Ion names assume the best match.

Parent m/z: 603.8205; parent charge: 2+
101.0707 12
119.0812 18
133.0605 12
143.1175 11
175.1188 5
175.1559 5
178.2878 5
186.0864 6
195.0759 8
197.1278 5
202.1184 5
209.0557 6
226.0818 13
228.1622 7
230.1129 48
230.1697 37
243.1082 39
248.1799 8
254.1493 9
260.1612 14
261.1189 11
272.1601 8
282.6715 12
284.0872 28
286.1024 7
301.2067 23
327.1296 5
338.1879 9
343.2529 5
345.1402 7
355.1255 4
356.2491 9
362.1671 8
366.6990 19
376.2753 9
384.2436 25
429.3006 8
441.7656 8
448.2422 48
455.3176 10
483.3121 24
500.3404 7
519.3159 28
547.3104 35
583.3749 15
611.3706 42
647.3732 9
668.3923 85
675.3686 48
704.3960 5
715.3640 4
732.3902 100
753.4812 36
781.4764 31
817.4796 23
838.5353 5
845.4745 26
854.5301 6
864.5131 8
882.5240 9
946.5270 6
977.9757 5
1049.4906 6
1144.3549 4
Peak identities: y1 +N (133.0605), y2 +Q (261.1189), y3 +T (362.1671), b1 +(+229.16)-A (301.2067), b2 +M(+15.99) (448.2422), b3 +V (547.3104), b4 +Q (675.3686), b5 +G (732.3902), b6 +I (845.4745), b7 +T (946.5270), y2-H2O (243.1082), y3-NH3 (345.1402), b2-CH4SO (384.2436), b3-CH4SO (483.3121), b4-CH4SO (611.3706), b5-CH4SO (668.3923), b5-NH3 (715.3640), b6-CH4SO (781.4764), b7-CH4SO (882.5240), a3 (519.3159), a4 (647.3732), a5 (704.3960), a6 (817.4796), GIT-H2O internal (254.1493), GIT internal (272.1601), immonium Q (101.0707), intact tag (230.1697)
Likeliest peptide: (+229.16)-AM(+15.99)VQGITQN [0.99]
Molecular formula: C47[13C]4H88N13[15N]O17S
Error: -1.0 ppm
Intensity explained: 65%
Cleavage: one end was not made by the enzyme
Residues whose order the peaks leave open: none

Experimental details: Proteins were cut into peptides with trypsin. Instrument = Orbitrap Fusion Lumos.